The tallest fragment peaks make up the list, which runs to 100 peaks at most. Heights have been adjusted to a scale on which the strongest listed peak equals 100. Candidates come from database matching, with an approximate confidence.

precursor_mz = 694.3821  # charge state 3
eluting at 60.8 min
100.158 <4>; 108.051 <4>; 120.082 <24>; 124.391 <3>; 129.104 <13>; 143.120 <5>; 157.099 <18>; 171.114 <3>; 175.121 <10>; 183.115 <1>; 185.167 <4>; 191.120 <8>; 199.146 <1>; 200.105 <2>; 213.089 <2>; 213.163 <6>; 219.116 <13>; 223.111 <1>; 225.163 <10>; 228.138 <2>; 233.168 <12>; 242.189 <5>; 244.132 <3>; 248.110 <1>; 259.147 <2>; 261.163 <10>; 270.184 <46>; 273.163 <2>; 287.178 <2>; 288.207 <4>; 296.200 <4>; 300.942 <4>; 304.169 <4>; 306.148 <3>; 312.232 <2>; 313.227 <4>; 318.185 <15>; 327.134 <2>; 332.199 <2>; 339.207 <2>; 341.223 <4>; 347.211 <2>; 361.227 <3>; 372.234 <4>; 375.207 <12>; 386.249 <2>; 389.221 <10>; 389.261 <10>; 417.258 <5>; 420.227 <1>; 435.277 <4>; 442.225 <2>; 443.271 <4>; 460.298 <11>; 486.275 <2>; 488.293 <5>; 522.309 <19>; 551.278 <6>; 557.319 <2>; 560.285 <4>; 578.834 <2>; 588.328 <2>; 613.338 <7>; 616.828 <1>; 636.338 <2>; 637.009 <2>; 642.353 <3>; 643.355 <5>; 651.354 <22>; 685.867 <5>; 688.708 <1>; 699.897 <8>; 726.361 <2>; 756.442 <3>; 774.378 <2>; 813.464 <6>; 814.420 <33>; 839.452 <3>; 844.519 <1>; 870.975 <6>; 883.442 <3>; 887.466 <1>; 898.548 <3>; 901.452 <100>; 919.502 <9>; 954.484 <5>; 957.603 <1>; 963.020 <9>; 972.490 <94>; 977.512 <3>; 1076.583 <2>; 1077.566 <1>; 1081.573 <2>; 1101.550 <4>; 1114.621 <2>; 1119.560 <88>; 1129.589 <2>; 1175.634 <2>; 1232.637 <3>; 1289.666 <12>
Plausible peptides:
  GVSPDNLIELLNLDQERR, 0.90
Chemical formula: C88H149N27O31; Calculated monoisotopic mass: 2080.0913 Da; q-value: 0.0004; Order taken from the database: G1-V2, L10-D14, Q15-R17
Fragment assignments: 157.099: b2, 129.104: a2, 175.121: y1, 919.502: y15^2+, 963.020: y16^2+, 699.897: y11^2+, 613.338: y15^3+, 870.975: y14^2+, 813.464: y13^2+, 643.355: y10^2+, 756.442: y12^2+, 642.353: y16^3+, 244.132: b3, 578.834: y9^2+, 588.328: y4, 688.708: precursor-NH3^3+
Further peaks fit a co-eluting peptide: VGIFASYESFLR, 2+, precursor 694.87. Ions: 270.184: b3, 288.207: y2, 435.277: y3, 488.293: b5, 522.309: y4, 651.354: y5, 814.420: y6, 901.452: y7, 972.490: y8, 1119.560: y9, 1289.666: y11

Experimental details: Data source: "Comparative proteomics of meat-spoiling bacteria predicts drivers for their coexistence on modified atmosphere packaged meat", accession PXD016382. Recorded for this sample: material: bacterial cells; medium: meat simulation medium; time: exponential growth phase. Digestion enzyme: trypsin. The spectra come from Q Exactive HF-X, and fragmentation was by HCD.